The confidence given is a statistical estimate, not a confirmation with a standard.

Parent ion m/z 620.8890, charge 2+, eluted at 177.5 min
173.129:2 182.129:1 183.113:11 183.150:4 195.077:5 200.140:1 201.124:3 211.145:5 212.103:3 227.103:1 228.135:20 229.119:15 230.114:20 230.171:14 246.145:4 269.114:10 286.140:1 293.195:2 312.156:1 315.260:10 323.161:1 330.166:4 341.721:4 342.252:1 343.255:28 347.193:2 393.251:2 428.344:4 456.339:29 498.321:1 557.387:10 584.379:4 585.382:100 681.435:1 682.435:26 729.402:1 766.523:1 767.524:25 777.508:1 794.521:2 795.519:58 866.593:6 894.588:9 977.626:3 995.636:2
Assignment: [TMT6plex]-LLEPLVTQV 0.99
Chemical formula: C55[13C]4H102N11[15N]O16 | Error: -0.5 ppm | Bond coverage: 7 of 8 | Neutral mass: 1239.763 Da
Fragment assignments: 246.145 -> y2, 347.193 -> y3, 343.255 -> b1, 456.339 -> b2, 585.382 -> b3, 682.435 -> b4, 795.519 -> b5, 894.588 -> b6, 995.636 -> b7, 228.135 -> y2-H2O, 229.119 -> y2-NH3, 330.166 -> y3-NH3, 777.508 -> b5-H2O, 977.626 -> b7-H2O, 315.260 -> a1, 428.344 -> a2, 557.387 -> a3, 767.524 -> a5, 866.593 -> a6, 173.129 -> VT-CO internal, 183.113 -> VT-H2O internal, 183.150 -> PL-CO internal, 201.124 -> VT internal, 211.145 -> PL internal, 212.103 -> TQ-H2O internal, 227.103 -> EP internal, 230.114 -> TQ internal, 230.171 -> cleaved tag

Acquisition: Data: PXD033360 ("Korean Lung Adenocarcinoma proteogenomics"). The analysed material came from Homo sapiens. The sample: material: lung tissue; clinical group: never-smoker lung adenocarcinoma without EGFR or ALK alteration; extract: tryptic peptides, high-pH reversed-phase fraction, global proteome; fraction: 10. Peptides were produced with trypsin as the protease. Instrument = Q Exactive; fragmentation = HCD.